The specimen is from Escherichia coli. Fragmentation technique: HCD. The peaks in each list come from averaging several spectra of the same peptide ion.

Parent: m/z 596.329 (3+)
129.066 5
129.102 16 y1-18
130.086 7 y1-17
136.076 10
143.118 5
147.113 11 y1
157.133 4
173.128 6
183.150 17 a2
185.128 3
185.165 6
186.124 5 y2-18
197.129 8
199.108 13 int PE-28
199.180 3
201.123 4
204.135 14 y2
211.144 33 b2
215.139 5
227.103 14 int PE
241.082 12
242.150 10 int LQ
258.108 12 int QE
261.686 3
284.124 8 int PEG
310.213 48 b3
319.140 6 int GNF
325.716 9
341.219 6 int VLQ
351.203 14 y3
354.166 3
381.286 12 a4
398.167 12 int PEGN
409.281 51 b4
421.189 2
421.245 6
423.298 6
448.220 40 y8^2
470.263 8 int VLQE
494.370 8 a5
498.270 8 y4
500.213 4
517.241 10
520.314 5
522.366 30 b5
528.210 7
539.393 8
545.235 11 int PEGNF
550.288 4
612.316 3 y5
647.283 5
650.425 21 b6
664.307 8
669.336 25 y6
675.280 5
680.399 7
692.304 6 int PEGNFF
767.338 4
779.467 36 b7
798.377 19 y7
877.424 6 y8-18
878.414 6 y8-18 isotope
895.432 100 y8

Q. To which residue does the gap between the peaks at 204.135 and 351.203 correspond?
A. Here the gap is 147.068, a match for phenylalanine (F) with its residue mass of 147.068.

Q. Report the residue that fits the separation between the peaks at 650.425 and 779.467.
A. A residue mass of 129.043, that of glutamate (E), matches the observed gap of 129.042.

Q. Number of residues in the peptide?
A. 16 residues long.

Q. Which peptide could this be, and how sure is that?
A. PLVVLQEIPEGNFFGK 0.99